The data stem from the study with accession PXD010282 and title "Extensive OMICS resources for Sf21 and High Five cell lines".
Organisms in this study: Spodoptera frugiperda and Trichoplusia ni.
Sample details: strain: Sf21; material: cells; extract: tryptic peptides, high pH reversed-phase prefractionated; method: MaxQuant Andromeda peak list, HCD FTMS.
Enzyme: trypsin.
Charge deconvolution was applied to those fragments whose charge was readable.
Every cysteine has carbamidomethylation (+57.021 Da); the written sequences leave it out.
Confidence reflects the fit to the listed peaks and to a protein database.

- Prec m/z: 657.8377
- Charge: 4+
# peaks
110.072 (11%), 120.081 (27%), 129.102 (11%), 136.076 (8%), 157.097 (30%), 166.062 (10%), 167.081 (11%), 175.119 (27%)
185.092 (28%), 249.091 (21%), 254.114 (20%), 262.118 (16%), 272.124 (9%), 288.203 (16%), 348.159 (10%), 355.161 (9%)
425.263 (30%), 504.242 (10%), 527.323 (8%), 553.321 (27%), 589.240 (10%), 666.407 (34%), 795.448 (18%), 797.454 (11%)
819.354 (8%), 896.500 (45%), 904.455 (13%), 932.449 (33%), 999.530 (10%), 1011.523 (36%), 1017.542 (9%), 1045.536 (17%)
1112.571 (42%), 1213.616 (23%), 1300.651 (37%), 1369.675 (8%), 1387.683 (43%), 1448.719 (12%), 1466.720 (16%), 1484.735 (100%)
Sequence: M(ox)TVGNKN(deam)GLLVPSSTTDTELQHIR, probability 45%; or M(ox)TVGNKN(deam)GLIVPSSTTDTELQHIR, probability 45%; or M(ox)TVGN(deam)KNGLLVPSSTTDTELQHIR, probability 10%
Measured neutral mass: 2627.322 Da
What each peak is, assuming the first: 110.072 [immonium H]; 129.102 [internal-VG-CO]; 157.097 [internal-VG]; 175.119 [y1]; 185.092 [b2-CH4SO]; 249.091 [b2]; 254.114 [internal-PSS-H2O]; 272.124 [internal-PSS]; 288.203 [y2]; 348.159 [b3]; 425.263 [y3]; 553.321 [y4]; 666.407 [y5]; 795.448 [y6]; 896.500 [y7]; 904.455 [a9]; 932.449 [b9]; 1011.523 [y8]; 1017.542 [a10]; 1045.536 [b10]; 1112.571 [y9]; 1213.616 [y10]; 1300.651 [y11]; 1369.675 [y12-H2O]; 1387.683 [y12]; 1466.720 [y13-H2O]; 1484.735 [y13]